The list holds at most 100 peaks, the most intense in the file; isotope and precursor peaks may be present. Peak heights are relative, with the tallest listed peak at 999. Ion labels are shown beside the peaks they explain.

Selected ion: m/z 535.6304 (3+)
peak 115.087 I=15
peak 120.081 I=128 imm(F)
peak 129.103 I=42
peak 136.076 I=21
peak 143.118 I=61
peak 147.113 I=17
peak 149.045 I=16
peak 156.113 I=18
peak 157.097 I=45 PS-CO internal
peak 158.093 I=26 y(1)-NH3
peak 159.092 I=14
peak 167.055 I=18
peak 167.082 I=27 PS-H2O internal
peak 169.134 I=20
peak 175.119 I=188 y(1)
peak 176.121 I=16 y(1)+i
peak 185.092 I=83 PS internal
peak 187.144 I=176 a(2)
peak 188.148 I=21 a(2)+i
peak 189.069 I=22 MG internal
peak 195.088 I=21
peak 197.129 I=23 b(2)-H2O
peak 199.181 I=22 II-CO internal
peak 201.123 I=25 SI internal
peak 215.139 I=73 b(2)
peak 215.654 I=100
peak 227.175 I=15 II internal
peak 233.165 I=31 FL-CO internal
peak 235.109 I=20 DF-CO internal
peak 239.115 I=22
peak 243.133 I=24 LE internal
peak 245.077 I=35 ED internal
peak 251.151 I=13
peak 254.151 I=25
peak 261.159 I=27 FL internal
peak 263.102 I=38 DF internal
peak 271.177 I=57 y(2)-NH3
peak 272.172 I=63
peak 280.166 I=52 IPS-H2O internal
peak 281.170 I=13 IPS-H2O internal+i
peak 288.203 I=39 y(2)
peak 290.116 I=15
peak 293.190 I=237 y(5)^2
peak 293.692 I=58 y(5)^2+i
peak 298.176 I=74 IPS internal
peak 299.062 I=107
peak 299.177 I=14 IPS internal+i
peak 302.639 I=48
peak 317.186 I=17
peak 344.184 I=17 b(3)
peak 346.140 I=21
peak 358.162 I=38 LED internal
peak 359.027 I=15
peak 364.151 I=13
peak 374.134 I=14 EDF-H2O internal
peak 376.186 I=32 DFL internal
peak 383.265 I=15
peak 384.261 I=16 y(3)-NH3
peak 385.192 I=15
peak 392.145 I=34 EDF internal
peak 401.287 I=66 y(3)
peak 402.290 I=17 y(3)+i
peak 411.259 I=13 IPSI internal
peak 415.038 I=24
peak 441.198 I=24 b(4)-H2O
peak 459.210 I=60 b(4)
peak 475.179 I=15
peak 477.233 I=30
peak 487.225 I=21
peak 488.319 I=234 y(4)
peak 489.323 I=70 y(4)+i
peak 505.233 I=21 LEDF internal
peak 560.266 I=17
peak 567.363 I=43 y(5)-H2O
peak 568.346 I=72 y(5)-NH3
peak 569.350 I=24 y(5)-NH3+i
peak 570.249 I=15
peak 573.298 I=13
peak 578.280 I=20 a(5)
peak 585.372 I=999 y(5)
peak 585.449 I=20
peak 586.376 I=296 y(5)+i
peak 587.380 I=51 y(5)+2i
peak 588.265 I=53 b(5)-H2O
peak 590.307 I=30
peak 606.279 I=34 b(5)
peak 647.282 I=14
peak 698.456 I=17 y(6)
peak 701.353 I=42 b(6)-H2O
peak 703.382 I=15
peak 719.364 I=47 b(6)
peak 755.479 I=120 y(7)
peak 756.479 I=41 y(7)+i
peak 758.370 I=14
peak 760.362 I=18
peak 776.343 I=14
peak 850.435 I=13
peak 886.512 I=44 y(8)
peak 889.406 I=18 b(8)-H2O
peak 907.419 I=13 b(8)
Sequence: TLEDFLMGIPSIIR
Estimated probability: 99%
Modified residues: none
Elemental formula: C73H121N17O21S
Monoisotopic mass: 1603.8644 Da
Mass error: +3.1 ppm
Matched intensity: 80%
Bond coverage: 12 of 13
Source protein: Lipase maturation factor (EmuJ_000995800, A0A068YFY9)
Protein's organism: Echinococcus multilocularis
Measured neutral mass: 1603.869 Da

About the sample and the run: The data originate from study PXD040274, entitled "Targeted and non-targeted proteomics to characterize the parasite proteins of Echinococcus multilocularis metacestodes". Derived from Echinococcus multilocularis. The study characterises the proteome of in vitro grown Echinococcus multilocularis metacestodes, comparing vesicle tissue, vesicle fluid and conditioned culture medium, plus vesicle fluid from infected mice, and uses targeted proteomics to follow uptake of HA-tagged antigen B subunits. Experimental condition: material: metacestode vesicle tissue; method: nanoLC C18, Q Exactive, data-dependent label-free. Digestion enzyme: trypsin. Fragmentation mode: HCD.